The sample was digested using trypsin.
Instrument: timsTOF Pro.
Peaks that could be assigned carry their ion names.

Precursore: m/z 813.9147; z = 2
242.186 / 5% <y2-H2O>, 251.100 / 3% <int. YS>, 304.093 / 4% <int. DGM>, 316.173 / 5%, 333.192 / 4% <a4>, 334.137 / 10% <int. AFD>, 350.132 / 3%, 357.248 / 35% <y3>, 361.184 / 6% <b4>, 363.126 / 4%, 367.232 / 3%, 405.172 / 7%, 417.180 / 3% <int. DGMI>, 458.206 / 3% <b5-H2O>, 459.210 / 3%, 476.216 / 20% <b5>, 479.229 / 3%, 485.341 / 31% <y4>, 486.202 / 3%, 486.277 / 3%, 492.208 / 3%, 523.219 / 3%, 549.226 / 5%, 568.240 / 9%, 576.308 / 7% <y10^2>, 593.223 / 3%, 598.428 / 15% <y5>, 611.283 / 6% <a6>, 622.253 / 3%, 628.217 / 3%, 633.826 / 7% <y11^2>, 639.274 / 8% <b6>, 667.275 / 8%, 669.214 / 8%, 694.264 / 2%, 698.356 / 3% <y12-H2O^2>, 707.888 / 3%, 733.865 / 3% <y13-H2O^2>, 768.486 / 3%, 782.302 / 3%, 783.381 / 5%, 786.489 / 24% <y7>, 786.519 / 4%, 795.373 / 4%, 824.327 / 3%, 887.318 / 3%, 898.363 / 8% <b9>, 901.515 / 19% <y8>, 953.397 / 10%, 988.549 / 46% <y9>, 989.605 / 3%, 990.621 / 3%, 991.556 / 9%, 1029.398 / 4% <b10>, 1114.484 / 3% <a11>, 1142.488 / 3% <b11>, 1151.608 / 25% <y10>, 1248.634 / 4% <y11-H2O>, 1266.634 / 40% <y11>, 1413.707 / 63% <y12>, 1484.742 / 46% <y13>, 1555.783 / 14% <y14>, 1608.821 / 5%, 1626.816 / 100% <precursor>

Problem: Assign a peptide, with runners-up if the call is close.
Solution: AAAFDYSDGMIKPLK
Estimated probability: 0.99

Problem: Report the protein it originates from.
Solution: Complement C3-like (LOC109052108, A0A9Q9YH83, Cyprinus carpio), residues 899 to 913 (shared; other genes: 1).